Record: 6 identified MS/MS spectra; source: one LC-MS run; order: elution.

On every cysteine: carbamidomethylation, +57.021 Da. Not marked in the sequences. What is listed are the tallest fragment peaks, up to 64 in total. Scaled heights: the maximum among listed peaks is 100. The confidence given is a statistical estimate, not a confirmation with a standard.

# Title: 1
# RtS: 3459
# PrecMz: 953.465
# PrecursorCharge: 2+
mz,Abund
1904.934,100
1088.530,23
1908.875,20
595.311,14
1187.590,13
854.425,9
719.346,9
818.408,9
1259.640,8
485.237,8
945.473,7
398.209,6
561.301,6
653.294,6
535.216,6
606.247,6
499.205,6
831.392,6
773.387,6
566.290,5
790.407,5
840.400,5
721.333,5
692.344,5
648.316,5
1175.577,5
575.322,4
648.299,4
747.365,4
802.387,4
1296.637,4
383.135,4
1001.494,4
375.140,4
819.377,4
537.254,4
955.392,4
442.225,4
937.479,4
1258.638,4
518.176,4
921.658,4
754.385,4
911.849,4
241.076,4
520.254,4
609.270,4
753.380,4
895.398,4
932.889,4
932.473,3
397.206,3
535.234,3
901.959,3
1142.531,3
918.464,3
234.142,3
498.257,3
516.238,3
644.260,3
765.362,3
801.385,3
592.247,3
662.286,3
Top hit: INEQYAVSFTSAPTYSK (confidence 0.99)
Elemental formula: C86H128N20O29
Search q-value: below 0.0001
Order taken from the database: I1-Q4, S11-A12, S16-K17
Assignments:
* 234.142 = y(2)
* 397.206 = y(3)
* 498.257 = y(4)
* 595.311 = y(5)
* 753.380 = y(7)
* 854.425 = y(8)
* 1001.494 = y(9)
* 1088.530 = y(10)
* 1187.590 = y(11)
* 1258.638 = y(12)
* 485.237 = b(4)
* 648.299 = b(5)
* 719.346 = b(6)
* 818.408 = b(7)
* 831.392 = y(15)-NH3++
* 801.385 = b(7)-NH3
* 790.407 = a(7)
* 535.216 = internal NEQY

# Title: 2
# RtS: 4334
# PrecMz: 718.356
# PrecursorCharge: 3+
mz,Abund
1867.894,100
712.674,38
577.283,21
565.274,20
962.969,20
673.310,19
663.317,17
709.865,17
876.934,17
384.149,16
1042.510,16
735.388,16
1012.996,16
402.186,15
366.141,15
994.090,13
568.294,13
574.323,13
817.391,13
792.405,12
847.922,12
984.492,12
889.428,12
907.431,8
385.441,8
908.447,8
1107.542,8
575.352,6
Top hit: WVDINRFDTVDGCISSLR (confidence 0.90)
Elemental formula: C93H145N27O30S
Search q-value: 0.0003
Order taken from the database: W1-V2, I4-D8, T9-V10, I14-R18
Assignments:
* 575.352 = y(5)
* 735.388 = y(6)
* 792.405 = y(7)
* 907.431 = y(8)
* 1107.542 = y(10)
* 876.934 = y(15)++
* 1867.894 = y(16)
* 889.428 = y(8)-H2O
* 565.274 = b(9)-H2O++
* 712.674 = parent-NH3+++

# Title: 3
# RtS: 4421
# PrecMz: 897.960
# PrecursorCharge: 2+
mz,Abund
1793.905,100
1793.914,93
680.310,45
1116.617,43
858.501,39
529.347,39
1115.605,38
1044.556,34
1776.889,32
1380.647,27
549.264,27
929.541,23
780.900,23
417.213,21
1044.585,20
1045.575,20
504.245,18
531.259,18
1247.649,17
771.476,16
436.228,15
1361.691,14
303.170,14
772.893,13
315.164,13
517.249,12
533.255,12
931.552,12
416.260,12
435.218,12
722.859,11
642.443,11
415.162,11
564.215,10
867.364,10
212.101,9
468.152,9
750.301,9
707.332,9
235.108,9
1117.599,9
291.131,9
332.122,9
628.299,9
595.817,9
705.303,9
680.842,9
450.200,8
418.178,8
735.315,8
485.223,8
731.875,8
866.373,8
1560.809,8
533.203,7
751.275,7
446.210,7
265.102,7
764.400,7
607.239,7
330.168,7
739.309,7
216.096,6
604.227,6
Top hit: YAVTNMADASELILQR (confidence 0.99)
Elemental formula: C77H127N21O26S
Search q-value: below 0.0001
Order taken from the database: Y1-A2, V3-T4, E11-L12, L14-R16
Assignments:
* 416.260 = y(3)
* 529.347 = y(4)
* 771.476 = y(6)
* 858.501 = y(7)
* 929.541 = y(8)
* 1044.556 = y(9)
* 1115.605 = y(10)
* 680.842 = y(12)++
* 1560.809 = y(14)
* 780.900 = y(14)++
* 235.108 = b(2)
* 435.218 = b(4)
* 549.264 = b(5)
* 680.310 = b(6)
* 866.373 = b(8)
* 722.859 = y(13)-NH3++
* 417.213 = b(4)-H2O
* 531.259 = b(5)-H2O
* 315.164 = internal VTN
* 330.168 = internal SEL
* 418.178 = internal TNMA
* 446.210 = internal VTNM
* 1116.617 = y(10) isotope

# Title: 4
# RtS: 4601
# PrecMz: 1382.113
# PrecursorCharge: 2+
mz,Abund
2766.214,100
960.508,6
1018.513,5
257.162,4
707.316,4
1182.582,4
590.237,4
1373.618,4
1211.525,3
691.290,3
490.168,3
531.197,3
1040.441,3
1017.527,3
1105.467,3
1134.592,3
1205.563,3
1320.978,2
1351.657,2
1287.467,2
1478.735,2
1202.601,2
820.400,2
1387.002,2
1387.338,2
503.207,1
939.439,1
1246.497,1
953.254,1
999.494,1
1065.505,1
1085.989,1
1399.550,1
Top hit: GSETQSTSNYDDLYADPVLWMDQK (confidence 0.90)
Elemental formula: C119H175N29O45S
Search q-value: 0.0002
Order taken from the database: G1-Q5, S8-D12, L13-Y14, A15-V18, W20-K24
Assignments:
* 707.316 = y(5)
* 820.400 = y(6)
* 1202.601 = y(10)
* 1478.735 = y(12)
* 503.207 = b(5)
* 590.237 = b(6)
* 691.290 = b(7)
* 257.162 = y(2)-H2O
* 999.494 = y(8)-NH3

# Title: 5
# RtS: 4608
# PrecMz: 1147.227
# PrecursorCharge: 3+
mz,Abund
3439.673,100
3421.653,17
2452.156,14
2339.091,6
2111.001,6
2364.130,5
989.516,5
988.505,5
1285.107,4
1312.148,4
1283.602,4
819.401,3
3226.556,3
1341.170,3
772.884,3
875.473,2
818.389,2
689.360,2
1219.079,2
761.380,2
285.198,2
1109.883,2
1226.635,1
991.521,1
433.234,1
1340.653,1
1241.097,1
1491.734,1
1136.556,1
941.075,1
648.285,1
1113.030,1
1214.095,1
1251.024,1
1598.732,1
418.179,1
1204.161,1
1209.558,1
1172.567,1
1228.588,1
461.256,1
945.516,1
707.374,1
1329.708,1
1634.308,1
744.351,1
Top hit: NVAFTDILSDGSSENKFADVNNIGLEVETNAR (confidence 0.90)
Elemental formula: C146H231N41O55
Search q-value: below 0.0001
Order taken from the database: N1-V2, A3-I7, S9-D10, G11-V20, G24-L25, V27-E28, T29-R32
Assignments:
* 461.256 = y(4)
* 689.360 = y(6)
* 818.389 = y(7)
* 988.505 = y(9)
* 2364.130 = y(22)
* 1283.602 = y(24)++
* 3226.556 = y(30)
* 761.380 = b(7)
* 2111.001 = b(20)
* 1113.030 = b(21)++
* 2339.091 = b(22)
* 2452.156 = b(23)
* 744.351 = b(7)-NH3
* 3439.673 = parent
* 989.516 = y(9) isotope

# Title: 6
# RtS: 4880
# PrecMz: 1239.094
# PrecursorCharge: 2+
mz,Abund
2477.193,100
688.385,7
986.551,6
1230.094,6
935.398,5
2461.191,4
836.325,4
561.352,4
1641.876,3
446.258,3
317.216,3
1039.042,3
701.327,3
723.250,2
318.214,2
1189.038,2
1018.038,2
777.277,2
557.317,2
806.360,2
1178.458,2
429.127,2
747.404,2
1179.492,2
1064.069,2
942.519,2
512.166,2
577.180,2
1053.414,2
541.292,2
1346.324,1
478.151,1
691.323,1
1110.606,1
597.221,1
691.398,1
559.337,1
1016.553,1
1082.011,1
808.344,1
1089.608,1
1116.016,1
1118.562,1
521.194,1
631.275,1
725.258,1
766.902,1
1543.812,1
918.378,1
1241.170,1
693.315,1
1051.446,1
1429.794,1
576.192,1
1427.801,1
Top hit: EDDSEFLVDQAEINLAEIEIGK (confidence 0.90)
Elemental formula: C107H169N25O42
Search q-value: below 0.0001
Order taken from the database: E1-F6, Q10-I13, N14-A16, I20-K22
Assignments:
* 317.216 = y(3)
* 446.258 = y(4)
* 559.337 = y(5)
* 688.385 = y(6)
* 986.551 = y(9)
* 1427.801 = y(13)
* 1641.876 = y(15)
* 723.250 = b(6)
* 836.325 = b(7)
* 935.398 = b(8)
* 942.519 = y(17)-H2O++
* 429.127 = b(4)-H2O
* 1230.094 = parent-H2O++
* 2477.193 = parent

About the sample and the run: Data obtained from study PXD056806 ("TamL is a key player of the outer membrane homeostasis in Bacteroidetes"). This sample is of Flavobacterium johnsoniae origin. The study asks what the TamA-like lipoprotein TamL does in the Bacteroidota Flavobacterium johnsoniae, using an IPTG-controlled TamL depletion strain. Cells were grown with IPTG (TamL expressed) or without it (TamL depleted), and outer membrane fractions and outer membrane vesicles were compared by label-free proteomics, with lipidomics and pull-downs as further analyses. Recorded for this sample: medium: CYE medium. Protein digestion was performed with trypsin. Spectra were acquired on timsTOF Pro.